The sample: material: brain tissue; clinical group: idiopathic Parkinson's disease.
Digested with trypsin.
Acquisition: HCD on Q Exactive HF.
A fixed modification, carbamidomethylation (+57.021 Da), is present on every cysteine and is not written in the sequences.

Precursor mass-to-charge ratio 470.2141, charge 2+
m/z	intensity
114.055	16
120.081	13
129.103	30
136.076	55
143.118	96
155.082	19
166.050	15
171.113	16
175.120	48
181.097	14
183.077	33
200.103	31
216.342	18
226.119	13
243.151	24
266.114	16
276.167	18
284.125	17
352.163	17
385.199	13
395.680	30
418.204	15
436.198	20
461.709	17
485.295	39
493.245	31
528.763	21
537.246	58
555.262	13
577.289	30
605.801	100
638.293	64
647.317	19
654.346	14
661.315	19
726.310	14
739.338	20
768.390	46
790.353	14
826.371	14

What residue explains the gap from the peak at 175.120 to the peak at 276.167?
For a gap of 101.047, the match is threonine (T), with residue mass 101.048.

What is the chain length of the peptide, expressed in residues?
It contains 8 residues.

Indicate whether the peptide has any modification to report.
Yes. Modification list: acetylation on the N-terminus.

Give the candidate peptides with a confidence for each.
[+42.0106]-ASTTTCTR
How sure: confident

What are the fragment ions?
114.055 b1 | 175.120 y1 | 183.077 b2-H2O | 276.167 y2 | 284.125 b3-H2O | 436.198 y3 | 537.246 y4 | 638.293 y5 | 739.338 y6 | 826.371 y7

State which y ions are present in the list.
y1, y2, y3, y4, y5, y6 and y7.

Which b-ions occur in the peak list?
b1.

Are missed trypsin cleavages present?
None present.